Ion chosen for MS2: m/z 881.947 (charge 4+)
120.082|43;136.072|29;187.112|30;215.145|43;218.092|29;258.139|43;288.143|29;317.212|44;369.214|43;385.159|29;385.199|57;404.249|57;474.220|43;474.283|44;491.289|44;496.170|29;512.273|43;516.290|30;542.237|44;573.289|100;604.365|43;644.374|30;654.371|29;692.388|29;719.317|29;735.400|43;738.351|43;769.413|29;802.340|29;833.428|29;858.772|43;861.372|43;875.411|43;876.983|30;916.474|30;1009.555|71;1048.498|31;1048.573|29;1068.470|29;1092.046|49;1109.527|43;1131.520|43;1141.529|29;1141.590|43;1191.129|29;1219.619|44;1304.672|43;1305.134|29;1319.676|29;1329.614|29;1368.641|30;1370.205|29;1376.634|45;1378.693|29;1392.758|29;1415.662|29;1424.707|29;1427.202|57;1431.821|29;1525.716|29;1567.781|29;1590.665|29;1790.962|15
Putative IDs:
#1 VASSDLVNMGIGVVSYTLKDVHDDQNYLSSLGK (prob. 0.90)
Modified residues: none | Formula: C153H246N40O53S | Bonds covered: 15 of 32 | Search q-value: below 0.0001 | Observed mass: 3523.759 Da
Peak identities: y3 at 317.212; y4 at 404.249; y5 at 491.289; b6 at 573.289; y6 at 604.365; y13++ at 738.351; y16++ at 916.474; y18++ at 1048.498; y19++ at 1092.046; y20++ at 1141.590; y22++ at 1219.619; y24++ at 1304.672; y25++ at 1370.205; y12 at 1376.634; y26++ at 1427.202

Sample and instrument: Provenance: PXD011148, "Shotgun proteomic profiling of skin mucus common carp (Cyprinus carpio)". Sample from Cyprinus carpio. Sample conditions: material: skin mucus; treatment: Ichthyophthirius multifiliis exposure by cohabitation; time: 1 day post-exposure; group: exposed 1 day. Digestion enzyme: trypsin. The instrument was TripleTOF 5600.